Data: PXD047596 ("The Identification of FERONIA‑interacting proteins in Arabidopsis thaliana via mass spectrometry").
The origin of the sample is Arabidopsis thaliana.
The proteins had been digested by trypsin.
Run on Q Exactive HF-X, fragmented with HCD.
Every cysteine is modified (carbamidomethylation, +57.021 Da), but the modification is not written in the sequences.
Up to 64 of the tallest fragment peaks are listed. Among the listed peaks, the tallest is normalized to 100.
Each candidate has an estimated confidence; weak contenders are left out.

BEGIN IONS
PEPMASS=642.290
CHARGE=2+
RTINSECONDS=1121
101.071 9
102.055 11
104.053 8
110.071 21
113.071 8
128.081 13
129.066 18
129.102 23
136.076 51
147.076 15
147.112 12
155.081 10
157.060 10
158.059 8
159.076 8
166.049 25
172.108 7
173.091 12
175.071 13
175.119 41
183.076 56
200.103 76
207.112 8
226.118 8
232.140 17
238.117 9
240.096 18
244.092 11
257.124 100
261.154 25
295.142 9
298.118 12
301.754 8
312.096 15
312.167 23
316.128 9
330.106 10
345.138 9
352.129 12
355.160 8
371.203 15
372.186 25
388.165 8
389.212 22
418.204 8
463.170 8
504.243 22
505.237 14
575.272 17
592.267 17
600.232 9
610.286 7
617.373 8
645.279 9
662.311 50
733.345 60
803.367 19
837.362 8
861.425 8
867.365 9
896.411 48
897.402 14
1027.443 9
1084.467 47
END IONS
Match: AQGMYASADQNK - 99%
Modified residues: none; Molecular formula: C52H82N16O20S; Matched intensity: 62%; Bonds covered: 10 of 11; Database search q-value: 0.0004; Observed mass: 1282.565 Da
Assigned peaks:
ion	m/z
y(1)	147.112
y(2)	261.154
y(3)	389.212
y(4)	504.243
y(5)	575.272
y(6)	662.311
y(7)	733.345
y(8)	896.411
y(9)	1027.443
y(10)	1084.467
b(2)	200.103
b(3)	257.124
b(4)	388.165
y(1)-H2O	129.102
y(3)-H2O	371.203
y(3)-NH3	372.186
y(6)-NH3	645.279
b(2)-NH3	183.076
b(3)-NH3	240.096
a(2)	172.108
AS internal	159.076
DQ internal	244.092
ASAD internal	345.138
GMY internal	352.129
immonium Q	101.071
immonium M	104.053
immonium Y	136.076